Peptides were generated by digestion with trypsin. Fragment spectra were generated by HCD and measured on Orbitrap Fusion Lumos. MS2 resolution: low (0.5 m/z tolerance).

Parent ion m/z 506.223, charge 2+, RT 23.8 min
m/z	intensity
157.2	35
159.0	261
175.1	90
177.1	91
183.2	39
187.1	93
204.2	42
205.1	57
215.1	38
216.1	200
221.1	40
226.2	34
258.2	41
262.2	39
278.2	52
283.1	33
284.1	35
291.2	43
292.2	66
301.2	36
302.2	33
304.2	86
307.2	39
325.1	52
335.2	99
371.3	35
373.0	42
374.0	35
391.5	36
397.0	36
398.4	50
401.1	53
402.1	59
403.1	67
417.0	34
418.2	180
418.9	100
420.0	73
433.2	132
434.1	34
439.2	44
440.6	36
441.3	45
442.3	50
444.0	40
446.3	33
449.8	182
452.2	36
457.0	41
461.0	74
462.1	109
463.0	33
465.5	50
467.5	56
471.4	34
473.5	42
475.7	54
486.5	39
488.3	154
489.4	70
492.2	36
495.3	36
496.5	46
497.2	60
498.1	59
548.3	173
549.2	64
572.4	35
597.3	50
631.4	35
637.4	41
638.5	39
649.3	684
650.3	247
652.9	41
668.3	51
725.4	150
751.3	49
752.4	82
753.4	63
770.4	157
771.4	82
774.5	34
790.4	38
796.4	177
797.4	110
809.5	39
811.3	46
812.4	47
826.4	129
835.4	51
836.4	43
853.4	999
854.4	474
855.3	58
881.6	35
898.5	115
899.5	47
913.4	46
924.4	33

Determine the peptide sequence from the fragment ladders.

Converting the precursor at m/z 506.223 (2+) to neutral mass gives 1010.431 Da.

The y-ion series, read from the C-terminus, with a start of 19.018 (water plus a proton):
y1 175.1: +156.1 = R
y2 304.2: +129.1 = E
y3 433.2: +129.0 = E
y4 548.3: +115.1 = D
y5 649.3: +101.0 = T
y6 796.4: +147.1 = F
y7 853.4: +57.0 = G
y8 924.4: +71.0 = A
Remaining mass between the last y ion and MH+: 87.0 = S

Starting from a proton (1.007), the b series reads from the N-terminus:
b2 159.0: +158.0 = perhaps A + S, or G + T (order unknown)
b3 216.1: +57.1 = G

With a calculated mass of 1010.431 Da, SAGFTDEER is the matched peptide.

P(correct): 0.99
Peak identities: 175.1 y1 +R, 304.2 y2 +E, 433.2 y3 +E, 548.3 y4 +D, 649.3 y5 +T, 796.4 y6 +F, 853.4 y7 +G, 924.4 y8 +A, 159.0 b2 +SA, 216.1 b3 +G, 835.4 y7-18, 418.2 y7-18^2+, 446.3 b5-18, 335.2 a4, 434.1 y3 M+1, 549.2 y4 M+1, 650.3 y5 M+1, 797.4 y6 M+1, 854.4 y7 M+1